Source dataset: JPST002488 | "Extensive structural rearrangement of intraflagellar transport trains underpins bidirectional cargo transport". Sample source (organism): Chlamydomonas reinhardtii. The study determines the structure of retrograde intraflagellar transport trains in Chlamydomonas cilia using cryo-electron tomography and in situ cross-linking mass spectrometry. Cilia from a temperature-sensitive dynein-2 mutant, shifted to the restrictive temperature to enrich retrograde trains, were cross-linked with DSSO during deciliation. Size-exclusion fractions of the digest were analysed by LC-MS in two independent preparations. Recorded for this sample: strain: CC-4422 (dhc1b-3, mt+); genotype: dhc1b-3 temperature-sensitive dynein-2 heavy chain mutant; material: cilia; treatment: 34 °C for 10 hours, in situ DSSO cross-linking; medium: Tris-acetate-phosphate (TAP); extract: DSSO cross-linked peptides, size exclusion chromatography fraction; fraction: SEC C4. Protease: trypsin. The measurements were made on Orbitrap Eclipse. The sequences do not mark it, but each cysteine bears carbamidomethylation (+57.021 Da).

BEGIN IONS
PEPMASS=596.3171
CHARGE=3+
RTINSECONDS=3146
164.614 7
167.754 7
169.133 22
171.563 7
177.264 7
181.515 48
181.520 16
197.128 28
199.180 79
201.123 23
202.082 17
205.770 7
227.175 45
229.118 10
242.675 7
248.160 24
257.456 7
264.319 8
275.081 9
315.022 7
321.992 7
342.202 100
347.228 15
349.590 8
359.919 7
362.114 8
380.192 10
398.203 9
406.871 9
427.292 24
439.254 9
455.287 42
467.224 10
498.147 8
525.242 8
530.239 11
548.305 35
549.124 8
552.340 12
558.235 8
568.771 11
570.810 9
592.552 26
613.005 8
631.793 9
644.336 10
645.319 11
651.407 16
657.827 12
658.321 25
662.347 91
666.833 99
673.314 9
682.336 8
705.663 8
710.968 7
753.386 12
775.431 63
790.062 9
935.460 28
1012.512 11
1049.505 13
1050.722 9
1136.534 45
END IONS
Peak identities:
ion	m/z
internal PV-CO	169.13
internal PV	197.13
a2	199.18
internal VT	201.12
internal SN	202.08
b2	227.18
internal ID	229.12
y2	248.16
internal NC	275.08
b3	342.20
y3	347.23
internal SNC	362.11
internal PVSN	398.20
a4	427.29
internal IDIP	439.25
b4	455.29
y5	548.31
b5	552.34
internal PVSNC	558.24
y10^2+	568.77
y6-H2O	644.34
y6-NH3	645.32
b6	651.41
y12-H2O^2+	657.83
y12-NH3^2+	658.32
y6	662.35
y12^2+	666.83
y7	775.43
y8	935.46
b9	1012.51
y9	1049.51
y10	1136.53
Top hit: LIDIPVSNCLNSNVTK, high, 99%
Modified residues: only the fixed ones | Precursor error: -0.0 ppm | Share of listed intensity explained: 74% | Bonds covered: 12 of 15 | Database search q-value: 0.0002 | Taxon: Chlamydomonas reinhardtii | Precursor neutral mass: 1785.929 Da | Order not shown by the fragments: S12-N13, T15-K16